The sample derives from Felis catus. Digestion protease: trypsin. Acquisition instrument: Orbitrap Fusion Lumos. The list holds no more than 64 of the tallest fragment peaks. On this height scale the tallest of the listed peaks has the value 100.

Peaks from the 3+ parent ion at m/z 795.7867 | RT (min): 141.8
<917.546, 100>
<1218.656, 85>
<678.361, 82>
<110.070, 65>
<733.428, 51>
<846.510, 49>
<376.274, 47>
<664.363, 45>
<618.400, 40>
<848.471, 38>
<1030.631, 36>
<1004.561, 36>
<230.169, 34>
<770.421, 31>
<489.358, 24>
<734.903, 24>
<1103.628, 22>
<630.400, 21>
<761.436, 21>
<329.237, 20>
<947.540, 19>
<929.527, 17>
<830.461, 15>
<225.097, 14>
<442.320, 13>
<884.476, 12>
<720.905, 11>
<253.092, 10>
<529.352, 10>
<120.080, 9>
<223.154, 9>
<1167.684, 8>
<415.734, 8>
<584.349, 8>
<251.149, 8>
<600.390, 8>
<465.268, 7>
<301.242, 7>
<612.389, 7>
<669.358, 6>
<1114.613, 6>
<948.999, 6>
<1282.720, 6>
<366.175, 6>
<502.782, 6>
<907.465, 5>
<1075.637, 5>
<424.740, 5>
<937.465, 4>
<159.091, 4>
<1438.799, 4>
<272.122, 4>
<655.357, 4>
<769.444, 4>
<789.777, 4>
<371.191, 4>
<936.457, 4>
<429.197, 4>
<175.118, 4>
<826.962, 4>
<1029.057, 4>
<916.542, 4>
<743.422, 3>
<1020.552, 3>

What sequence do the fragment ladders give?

With a charge of 3+, the precursor at m/z 795.7867 amounts to 2384.338 Da as a neutral molecule.

y series | from C-terminus | start H2O + H+ (19.018):
y1 376.274: +357.256 = K(+229.16)
y2 489.358: +113.084 = L/I
y3 618.400: +129.042 = E
y4 733.428: +115.028 = D
y5 846.510: +113.082 = L/I
y6 917.546: +71.036 = A
y7 1030.631: +113.085 = L/I
y8 1167.684: +137.053 = H
y9 1282.720: +115.036 = D
y11 1438.799: +156.079 = a gap consistent with G + V
From the last y ion up to MH+: 946.55 = unidentified residues

Start at 1.007 (a proton) and follow the b series from the N-terminus:
b1 329.237: +328.230 = V with the terminal +229.16
b2 442.320: +113.083 = L/I
b3 529.352: +87.032 = S
b4 630.400: +101.048 = T
b5 761.436: +131.036 = M
b6 848.471: +87.035 = S
b7 947.540: +99.069 = V
b8 1004.561: +57.021 = G
b9 1103.628: +99.067 = V
b10 1218.656: +115.028 = D

[TMT6plex]-VISTMSVGVDHLALDEIK[TMT6plex] matches; calculated mass 2384.339 Da. The mass differences alone cannot distinguish L from I.

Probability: 99%
Explained peaks: 917.546: y6 | 1218.656: b10 | 678.361: b11(2+) | 110.070: immonium H | 733.428: y4 | 846.510: y5 | 376.274: y1 | 618.400: y3 | 848.471: b6 | 1030.631: y7 | 1004.561: b8 | 230.169: tag ion | 770.421: b13(2+) | 489.358: y2 | 734.903: b12(2+) | 1103.628: b9 | 630.400: b4 | 761.436: b5 | 329.237: b1 | 947.540: b7 | 929.527: b7-H2O | 830.461: b6-H2O | 225.097: int DH-CO | 442.320: b2 | 884.476: b15(2+) | 253.092: int DH | 529.352: b3 | 223.154: int HL-CO | 1167.684: y8 | 584.349: y8(2+) | 251.149: int HL | 600.390: y3-H2O | 301.242: a1 | 612.389: b4-H2O | 669.358: b11-H2O(2+) | 948.999: b16(2+) | 1282.720: y9 | 366.175: int DHL | 1075.637: a9 | 1438.799: y11 | 272.122: int GVD | 769.444: y12(2+) | 789.777: prec-H2O(3+) | 371.191: int VGVD | 429.197: int ALDE | 826.962: b14(2+) | 1029.057: y17(2+) | 743.422: b5-H2O | 1020.552: y17-NH3(2+)